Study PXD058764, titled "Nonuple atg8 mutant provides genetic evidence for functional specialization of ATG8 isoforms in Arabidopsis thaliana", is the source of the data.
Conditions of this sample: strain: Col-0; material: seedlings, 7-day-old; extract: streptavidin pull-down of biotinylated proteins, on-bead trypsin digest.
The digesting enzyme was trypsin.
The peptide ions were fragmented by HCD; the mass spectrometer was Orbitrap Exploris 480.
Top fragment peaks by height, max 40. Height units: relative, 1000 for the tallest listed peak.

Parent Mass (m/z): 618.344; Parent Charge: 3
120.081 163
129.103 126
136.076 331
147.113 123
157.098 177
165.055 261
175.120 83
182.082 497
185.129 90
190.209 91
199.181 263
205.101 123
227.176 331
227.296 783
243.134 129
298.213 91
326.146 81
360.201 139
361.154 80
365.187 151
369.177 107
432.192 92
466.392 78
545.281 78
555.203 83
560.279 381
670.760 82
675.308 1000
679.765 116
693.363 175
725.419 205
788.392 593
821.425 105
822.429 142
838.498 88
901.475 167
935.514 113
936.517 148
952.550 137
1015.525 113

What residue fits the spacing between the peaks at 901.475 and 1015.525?
The gap is 114.050, which matches asparagine (N), residue mass 114.043.

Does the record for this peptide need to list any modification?
No, none to report.

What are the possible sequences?
LLLAAGADLNLLDAEGQR
Conf.: very strong
Alternatives: n/a

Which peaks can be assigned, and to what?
{"675.308": "y6", "788.392": "y7", "560.279": "y5", "227.176": "b2", "199.181": "a2", "725.419": "b8", "901.475": "y8", "360.201": "y3", "952.550": "b10", "1015.525": "y9", "935.514": "b10-NH3", "298.213": "internal LLA", "185.129": "internal LA", "838.498": "b9", "175.120": "y1"}

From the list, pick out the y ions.
y1, y3, y5, y6, y7, y8 and y9.

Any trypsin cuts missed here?
Count: 0.

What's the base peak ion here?
The peak at m/z 675.308 belongs to y6, i.e. the last 6 residues (DAEGQR), charge 1+.